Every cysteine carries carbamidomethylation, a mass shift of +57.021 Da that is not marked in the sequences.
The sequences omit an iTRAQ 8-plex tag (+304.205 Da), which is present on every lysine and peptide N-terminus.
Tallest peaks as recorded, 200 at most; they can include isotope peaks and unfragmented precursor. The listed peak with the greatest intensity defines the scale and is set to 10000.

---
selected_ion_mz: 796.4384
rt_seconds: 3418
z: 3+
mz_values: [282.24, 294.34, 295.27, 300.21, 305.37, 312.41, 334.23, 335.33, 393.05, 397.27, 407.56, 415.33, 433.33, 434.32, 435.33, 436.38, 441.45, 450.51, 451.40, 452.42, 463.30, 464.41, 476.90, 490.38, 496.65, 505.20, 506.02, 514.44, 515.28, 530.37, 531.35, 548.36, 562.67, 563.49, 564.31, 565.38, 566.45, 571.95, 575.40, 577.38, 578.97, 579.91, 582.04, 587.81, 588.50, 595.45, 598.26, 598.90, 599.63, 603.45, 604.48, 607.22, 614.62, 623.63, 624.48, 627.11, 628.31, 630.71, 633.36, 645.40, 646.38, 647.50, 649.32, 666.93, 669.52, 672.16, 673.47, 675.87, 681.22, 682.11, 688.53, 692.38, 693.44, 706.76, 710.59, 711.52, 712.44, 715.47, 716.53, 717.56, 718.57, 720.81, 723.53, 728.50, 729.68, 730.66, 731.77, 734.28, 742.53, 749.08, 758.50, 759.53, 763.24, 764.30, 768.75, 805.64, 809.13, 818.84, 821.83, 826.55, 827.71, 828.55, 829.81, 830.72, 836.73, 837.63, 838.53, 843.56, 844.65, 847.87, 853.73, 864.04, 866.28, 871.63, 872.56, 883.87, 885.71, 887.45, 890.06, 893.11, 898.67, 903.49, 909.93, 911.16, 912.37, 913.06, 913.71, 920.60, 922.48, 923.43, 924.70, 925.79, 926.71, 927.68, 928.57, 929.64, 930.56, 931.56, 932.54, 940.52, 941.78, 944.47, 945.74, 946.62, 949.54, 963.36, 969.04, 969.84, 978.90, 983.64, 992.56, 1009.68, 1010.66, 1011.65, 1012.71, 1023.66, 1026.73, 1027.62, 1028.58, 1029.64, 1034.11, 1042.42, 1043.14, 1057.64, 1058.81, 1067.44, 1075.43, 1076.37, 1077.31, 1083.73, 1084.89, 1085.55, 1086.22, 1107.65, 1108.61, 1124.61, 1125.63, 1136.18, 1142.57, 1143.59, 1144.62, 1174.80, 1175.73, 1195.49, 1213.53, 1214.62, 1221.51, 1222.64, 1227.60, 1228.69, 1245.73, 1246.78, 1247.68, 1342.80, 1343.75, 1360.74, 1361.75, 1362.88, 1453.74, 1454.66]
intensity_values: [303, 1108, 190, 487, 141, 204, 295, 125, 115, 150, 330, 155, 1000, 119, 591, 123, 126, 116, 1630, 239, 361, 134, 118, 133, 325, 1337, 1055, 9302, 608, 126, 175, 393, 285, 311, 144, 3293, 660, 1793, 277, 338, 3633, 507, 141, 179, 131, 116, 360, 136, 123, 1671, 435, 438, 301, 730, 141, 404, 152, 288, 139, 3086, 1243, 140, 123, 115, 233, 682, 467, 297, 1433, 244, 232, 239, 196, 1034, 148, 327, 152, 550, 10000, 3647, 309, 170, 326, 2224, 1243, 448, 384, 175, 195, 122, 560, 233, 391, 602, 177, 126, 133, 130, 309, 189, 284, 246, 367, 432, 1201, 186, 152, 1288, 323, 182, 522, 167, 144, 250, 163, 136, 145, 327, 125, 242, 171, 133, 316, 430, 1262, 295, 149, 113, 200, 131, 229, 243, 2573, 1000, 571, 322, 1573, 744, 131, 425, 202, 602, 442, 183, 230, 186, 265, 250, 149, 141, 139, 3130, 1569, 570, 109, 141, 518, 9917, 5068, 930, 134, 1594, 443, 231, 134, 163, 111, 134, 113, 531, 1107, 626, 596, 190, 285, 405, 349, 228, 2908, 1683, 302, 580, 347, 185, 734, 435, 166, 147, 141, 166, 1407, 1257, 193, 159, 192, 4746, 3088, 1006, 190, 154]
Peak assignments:
433.33: b1
434.32: b1 M+1
451.40: y1
452.42: y1 M+1
514.44: y6^2+ or b7^2+
548.36: y2-17
565.38: y2
566.45: y2 M+1
571.95: y7^2+
575.40: a3
578.97: b8-18^2+
603.45: b3
604.48: b3 M+1
681.22: b10^2+ or y9^2+
716.53: b4
717.56: b4 M+1
728.50: y3
836.73: y12^2+
843.56: y4
844.65: y4 M+1
893.11: y13^2+
912.37: b14^2+
926.71: b6
927.68: b6 M+1
930.56: y5
931.56: y5 M+1
949.54: y14^2+
1009.68: b7-18
1027.62: y6
1028.58: y6 M+1
1124.61: y7-18
1142.57: y7
1143.59: y7 M+1
1174.80: b8
1175.73: b8 M+1
1245.73: b9
1246.78: b9 M+1
1360.74: y9
1361.75: y9 M+1
Suggested sequence: QGLLPLTFADPSDYNK
Reliability: very strong, 99%
PTMs: only the fixed ones
Elemental formula: C95[13C]14H171N25[15N]2O32
Monoisotopic mass: 2386.2994 Da
Bond coverage: 14 of 15
Source protein: Aconitate hydratase, mitochondrial (Aco2, Q9ER34)
Protein positions: 702-717

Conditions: Sample source (organism): Rattus rattus. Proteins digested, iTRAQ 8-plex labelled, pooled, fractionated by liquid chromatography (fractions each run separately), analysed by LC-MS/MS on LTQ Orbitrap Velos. Conditions of this sample: material: INS-1E insulinoma cells; strain: INS-1E. enzyme=trypsin. Instrument: LTQ Orbitrap Velos, CID. Low-resolution MS/MS; allow 0.5 m/z on fragment masses.